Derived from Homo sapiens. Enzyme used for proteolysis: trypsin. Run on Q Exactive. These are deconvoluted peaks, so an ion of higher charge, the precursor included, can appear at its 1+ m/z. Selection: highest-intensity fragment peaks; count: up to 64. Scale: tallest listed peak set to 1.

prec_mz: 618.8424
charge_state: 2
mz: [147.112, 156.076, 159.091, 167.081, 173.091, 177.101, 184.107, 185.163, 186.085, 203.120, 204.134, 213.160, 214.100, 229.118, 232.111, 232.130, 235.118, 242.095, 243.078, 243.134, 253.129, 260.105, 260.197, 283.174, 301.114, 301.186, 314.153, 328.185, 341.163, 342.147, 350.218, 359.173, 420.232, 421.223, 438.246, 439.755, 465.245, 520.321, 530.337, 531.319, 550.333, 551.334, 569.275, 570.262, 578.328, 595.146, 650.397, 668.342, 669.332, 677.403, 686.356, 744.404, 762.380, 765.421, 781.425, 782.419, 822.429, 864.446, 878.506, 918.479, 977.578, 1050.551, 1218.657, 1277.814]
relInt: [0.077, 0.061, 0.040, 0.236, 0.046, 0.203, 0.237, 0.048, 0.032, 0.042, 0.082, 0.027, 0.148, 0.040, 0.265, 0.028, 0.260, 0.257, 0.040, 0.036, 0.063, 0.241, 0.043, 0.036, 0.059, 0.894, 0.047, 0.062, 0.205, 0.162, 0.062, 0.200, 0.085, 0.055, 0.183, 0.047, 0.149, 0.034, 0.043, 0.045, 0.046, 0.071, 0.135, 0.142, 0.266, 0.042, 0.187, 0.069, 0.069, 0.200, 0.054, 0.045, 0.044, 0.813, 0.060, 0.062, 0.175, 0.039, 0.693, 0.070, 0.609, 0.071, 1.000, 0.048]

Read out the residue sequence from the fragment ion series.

The precursor, m/z 618.8424 with charge state 2+, has neutral mass 1235.670 Da.

y ladder (C-terminus first), start = water + proton (19.018):
y1 147.112: +128.094 = K
y2 204.134: +57.022 = G
y3 301.186: +97.052 = P
y4 438.246: +137.060 = H
y5 551.334: +113.088 = L/I
y6 650.397: +99.063 = V
y7 765.421: +115.024 = D
y8 878.506: +113.085 = L/I
y9 977.578: +99.072 = V
From the end of the y ladder to the whole peptide (MH+): 259.10 = maybe C + R, or M + Q; order not shown

b series, read from the N-terminus, beginning at a proton (1.007):
b2 260.105: +259.098 = maybe C + R, or M + Q; order not shown
b3 359.173: +99.068 = V
b(n) 686.356: +327.183 = a stretch that the mass alone does not identify

The steps fix <gap 259.098>VLDVLHPGK, where a mass stands for residues that they leave open. Each L may be isoleucine.

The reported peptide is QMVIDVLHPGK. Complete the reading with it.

- QM: calculated 259.099, observed 259.098
Total: 1235.670 Da calculated, 1235.670 Da from the precursor.

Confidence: very high
Assignments:
147.112	y1
185.163	internal VI-28
204.134	y2
213.160	internal VI
229.118	internal ID
232.111	a2
235.118	internal HP
242.095	b2-18
243.078	b2-17
260.105	b2
283.174	y3-18
301.186	y3
328.185	internal VID
341.163	b3-18
342.147	b3-17
350.218	internal VLH
359.173	b3
420.232	y4-18
421.223	y4-17
438.246	y4
439.755	y8^2
465.245	internal DVLH
551.334	y5
569.275	b5-18
570.262	b5-17
650.397	y6
668.342	b6-18
669.332	b6-17
686.356	b6
765.421	y7
781.425	b7-18
878.506	y8
918.479	b8-18
977.578	y9